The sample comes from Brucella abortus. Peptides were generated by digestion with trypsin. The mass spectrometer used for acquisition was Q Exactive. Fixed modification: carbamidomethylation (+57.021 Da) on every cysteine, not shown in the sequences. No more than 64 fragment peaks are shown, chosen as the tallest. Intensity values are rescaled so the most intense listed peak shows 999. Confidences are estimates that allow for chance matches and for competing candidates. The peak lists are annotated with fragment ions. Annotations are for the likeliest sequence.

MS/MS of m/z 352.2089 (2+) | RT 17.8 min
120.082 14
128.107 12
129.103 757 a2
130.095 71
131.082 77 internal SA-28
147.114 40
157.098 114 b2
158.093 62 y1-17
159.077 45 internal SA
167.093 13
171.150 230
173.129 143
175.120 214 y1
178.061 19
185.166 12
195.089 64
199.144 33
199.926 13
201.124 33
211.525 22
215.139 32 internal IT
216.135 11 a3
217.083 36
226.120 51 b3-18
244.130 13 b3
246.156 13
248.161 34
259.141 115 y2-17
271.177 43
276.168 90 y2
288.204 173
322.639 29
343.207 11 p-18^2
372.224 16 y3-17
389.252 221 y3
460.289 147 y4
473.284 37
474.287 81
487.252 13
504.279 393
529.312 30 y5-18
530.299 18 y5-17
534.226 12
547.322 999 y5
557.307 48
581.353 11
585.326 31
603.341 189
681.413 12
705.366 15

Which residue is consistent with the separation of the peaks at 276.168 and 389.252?
The match is leucine or isoleucine (L/I): gap 113.084, residue mass 113.084.

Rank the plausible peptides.
* GVSAITR	99%

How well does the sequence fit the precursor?
Expected m/z 352.2085; deviation +1.1 ppm.

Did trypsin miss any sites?
No, none.

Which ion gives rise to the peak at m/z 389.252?
m/z 389.252 = y3; the last 3 residues (ITR), charge 1+.

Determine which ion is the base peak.
The signal at m/z 547.322 corresponds to y5, namely the last 5 residues (SAITR), charge 1+.